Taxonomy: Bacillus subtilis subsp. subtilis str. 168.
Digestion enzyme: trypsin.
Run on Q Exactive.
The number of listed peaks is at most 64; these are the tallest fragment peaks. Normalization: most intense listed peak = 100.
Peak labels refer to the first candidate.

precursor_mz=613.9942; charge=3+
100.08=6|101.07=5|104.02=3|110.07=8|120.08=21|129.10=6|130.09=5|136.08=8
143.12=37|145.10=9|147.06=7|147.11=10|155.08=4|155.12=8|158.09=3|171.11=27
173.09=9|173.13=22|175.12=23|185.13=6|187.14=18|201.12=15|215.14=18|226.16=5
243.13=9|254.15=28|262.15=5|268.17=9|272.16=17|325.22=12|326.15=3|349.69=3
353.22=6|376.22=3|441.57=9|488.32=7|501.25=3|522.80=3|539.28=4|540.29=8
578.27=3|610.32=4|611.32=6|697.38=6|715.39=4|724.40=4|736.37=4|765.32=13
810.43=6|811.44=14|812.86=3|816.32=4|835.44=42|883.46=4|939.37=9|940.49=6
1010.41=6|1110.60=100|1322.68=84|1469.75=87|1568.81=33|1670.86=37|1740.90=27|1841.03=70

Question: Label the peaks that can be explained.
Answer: imm H (110.07), imm F (120.08), a2 (143.12), int. AT-CO (145.10), int. AT-H2O (155.08), y1-NH3 (158.09), b2 (171.11), int. AT (173.09), int. TV-CO (173.13), y1 (175.12), int. TV (201.12), int. EI-CO (215.14), int. EI (243.13), b3-H2O (254.15), b3 (272.16), b4-H2O (353.22), y4 (488.32), b10-NH3(2+) (539.28), y14(2+) (835.44), y7 (883.46), b9-NH3 (940.49), y9 (1110.60), y11 (1322.68), y12 (1469.75), y13 (1568.81), y15 (1740.90)

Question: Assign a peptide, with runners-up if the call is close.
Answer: VATVFPDARHEEISIR
Probability correct: 0.99